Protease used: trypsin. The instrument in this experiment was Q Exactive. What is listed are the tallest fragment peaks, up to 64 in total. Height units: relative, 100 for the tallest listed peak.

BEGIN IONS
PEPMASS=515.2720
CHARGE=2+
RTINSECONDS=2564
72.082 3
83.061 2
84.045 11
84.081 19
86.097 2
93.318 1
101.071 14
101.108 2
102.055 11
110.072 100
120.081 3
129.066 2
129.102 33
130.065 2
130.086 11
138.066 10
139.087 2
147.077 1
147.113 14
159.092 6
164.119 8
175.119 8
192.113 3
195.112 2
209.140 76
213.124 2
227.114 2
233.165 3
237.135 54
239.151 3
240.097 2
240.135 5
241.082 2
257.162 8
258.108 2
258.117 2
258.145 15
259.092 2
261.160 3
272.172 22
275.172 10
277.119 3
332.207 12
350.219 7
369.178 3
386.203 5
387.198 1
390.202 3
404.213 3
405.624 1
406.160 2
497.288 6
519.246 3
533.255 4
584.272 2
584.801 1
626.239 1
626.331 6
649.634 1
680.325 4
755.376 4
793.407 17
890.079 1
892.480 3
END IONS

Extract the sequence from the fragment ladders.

The precursor's neutral mass is 1028.529 Da, given m/z 515.2720 and charge 2+.

y series, C-terminal residue first, counted from water plus a proton (19.018):
y1 147.113: +128.095 = K
y2 275.172: +128.059 = Q
y3 404.213: +129.041 = E
y4 533.255: +129.042 = E
y5 680.325: +147.070 = F
y6 793.407: +113.082 = L/I
y7 892.480: +99.073 = V
MH+ minus the last y ion: 137.06 = H

The b series is read from the N-terminus and starts from a proton (1.007):
b2 237.135: +236.128 = a gap consistent with H + V
b3 350.219: +113.084 = L/I
b4 497.288: +147.069 = F
b5 626.331: +129.043 = E
b6 755.376: +129.045 = E
MH+ minus water minus the last b ion: 256.15 = a gap consistent with K + Q

Match: HVLFEEQK, calculated mass 1028.529 Da. These steps cannot tell L from I.

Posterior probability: 99%
Assignments: 72.082 [imm V], 84.045 [imm E-H2O], 84.081 [imm K-NH3], 86.097 [imm L/I], 101.071 [imm Q], 101.108 [imm K], 102.055 [imm E], 110.072 [imm H], 120.081 [imm F], 129.102 [y1-H2O], 130.086 [y1-NH3], 147.113 [y1], 209.140 [a2], 233.165 [int LF-CO], 237.135 [b2], 240.097 [int EQ-H2O], 241.082 [int EE-H2O], 257.162 [y2-H2O], 258.108 [int EQ], 258.145 [y2-NH3], 259.092 [int EE], 261.160 [int LF], 275.172 [y2], 277.119 [int FE], 332.207 [b3-H2O], 350.219 [b3], 386.203 [y3-H2O], 390.202 [int LFE], 404.213 [y3], 406.160 [int FEE], 497.288 [b4], 519.246 [int LFEE], 533.255 [y4], 626.331 [b5], 680.325 [y5], 755.376 [b6], 793.407 [y6], 892.480 [y7]